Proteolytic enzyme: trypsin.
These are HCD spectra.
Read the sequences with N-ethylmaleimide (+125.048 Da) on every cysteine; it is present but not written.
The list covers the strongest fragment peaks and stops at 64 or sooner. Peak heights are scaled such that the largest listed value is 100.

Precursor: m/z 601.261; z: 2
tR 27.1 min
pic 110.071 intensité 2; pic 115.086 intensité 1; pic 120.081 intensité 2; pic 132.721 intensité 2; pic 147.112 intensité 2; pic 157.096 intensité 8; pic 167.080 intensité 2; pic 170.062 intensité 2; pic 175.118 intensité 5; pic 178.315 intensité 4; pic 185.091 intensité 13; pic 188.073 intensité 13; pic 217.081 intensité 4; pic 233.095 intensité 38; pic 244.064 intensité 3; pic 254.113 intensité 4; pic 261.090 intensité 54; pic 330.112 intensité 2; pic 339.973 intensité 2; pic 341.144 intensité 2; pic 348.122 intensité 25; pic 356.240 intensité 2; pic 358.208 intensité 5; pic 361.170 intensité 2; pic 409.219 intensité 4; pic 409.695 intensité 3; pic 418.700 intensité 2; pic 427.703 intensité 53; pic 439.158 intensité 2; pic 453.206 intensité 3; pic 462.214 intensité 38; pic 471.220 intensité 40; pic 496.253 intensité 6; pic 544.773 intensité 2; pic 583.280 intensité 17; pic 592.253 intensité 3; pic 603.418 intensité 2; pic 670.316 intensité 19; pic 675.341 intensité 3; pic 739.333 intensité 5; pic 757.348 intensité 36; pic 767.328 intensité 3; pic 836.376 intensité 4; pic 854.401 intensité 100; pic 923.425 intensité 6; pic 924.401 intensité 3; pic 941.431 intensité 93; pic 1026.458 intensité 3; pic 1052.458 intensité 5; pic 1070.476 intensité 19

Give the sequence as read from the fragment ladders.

At charge 2+, a precursor m/z of 601.261 gives a neutral mass of 1200.507 Da.

y series from the C-terminal end, starting value H2O + H+ (19.018):
y1 175.118: +156.100 = R
y3 409.219: +234.101 = a gap that could be A + Y, or F + S, or H + P
y4 496.253: +87.034 = S
y5 583.280: +87.027 = S
y6 670.316: +87.036 = S
y7 757.348: +87.032 = S
y8 854.401: +97.053 = P
y9 941.431: +87.030 = S
y10 1070.476: +129.045 = E
What remains between the final y ion and the whole peptide (MH+)? 131.04 = M

b-ion ladder, read starting at the N-terminus, from a single proton (1.007):
b2 261.090: +260.083 = a gap that could be E + M
b3 348.122: +87.032 = S

These steps get as far as MESPSSSS(234.101 Da)R, leaving the gaps open.

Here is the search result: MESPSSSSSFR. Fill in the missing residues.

234.101: SF, 234.100 by calculation
The peptide's calculated mass is 1200.508 Da.

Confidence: 99%
Explained peaks:
mz,ion
175.12,y1
409.22,y3
496.25,y4
583.28,y5
670.32,y6
757.35,y7
854.40,y8
427.70,y8 2+
941.43,y9
471.22,y9 2+
1070.48,y10
261.09,b2
348.12,b3
739.33,y7-H2O
418.70,y8-H2O 2+
923.43,y9-H2O
924.40,y9-NH3
462.21,y9-H2O 2+
1052.46,y10-H2O
330.11,b3-H2O
233.10,a2
592.25,precursor-H2O 2+
157.10,int SP-CO
167.08,int SP-H2O
185.09,int SP
217.08,int ES
120.08,imm. F